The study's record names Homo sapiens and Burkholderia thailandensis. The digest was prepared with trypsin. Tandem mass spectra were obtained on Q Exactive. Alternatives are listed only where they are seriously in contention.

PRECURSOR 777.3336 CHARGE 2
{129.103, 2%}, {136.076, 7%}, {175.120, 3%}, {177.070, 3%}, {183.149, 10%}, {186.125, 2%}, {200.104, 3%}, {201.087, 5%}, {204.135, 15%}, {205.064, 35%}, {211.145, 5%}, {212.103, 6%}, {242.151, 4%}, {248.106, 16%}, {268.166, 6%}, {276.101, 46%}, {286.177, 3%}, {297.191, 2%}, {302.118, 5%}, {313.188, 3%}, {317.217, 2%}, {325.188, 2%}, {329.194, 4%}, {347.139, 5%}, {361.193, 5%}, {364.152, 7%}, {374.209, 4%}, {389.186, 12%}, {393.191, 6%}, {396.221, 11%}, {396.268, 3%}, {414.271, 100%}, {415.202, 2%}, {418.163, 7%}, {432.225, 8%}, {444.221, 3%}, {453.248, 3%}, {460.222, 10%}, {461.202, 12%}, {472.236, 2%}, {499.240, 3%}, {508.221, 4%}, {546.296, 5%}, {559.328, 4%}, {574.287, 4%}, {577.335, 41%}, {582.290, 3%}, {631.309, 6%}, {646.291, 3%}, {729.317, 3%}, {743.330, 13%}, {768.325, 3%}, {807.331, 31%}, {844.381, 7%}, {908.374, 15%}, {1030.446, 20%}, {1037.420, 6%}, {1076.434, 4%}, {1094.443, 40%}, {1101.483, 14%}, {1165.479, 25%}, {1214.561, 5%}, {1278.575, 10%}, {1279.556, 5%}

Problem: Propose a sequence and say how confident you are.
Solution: {"M[Oxidation]GALAGETPSDDAM[Oxidation]R": 0.99}

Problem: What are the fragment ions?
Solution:
175.120,y1
393.191,y3
508.221,y4
807.331,y7
908.374,y8
1037.420,y9
1094.443,y10
1165.479,y11
205.064,b2
276.101,b3
389.186,b4
460.222,b5
646.291,b7
844.381,b9
329.194,y3-CH4SO
444.221,y4-CH4SO
743.330,y7-CH4SO
1030.446,y10-CH4SO
1076.434,y10-H2O
1101.483,y11-CH4SO
1214.561,y12-CH4SO
212.103,b3-CH4SO
325.188,b4-CH4SO
396.221,b5-CH4SO
453.248,b6-CH4SO
582.290,b7-CH4SO
729.317,b8-H2O
177.070,a2
248.106,a3
361.193,a4
432.225,a5
768.325,parent-H2O^2
242.151,internal GAL
313.188,internal GALA

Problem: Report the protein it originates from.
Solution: Polyprenyl synthetase family protein (C7S16_6420, A0AAW9CTT5, Burkholderia thailandensis), residues 190 to 204.

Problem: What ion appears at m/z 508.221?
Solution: m/z 508.221: y4, the last 4 residues (DAMR), charge 1+.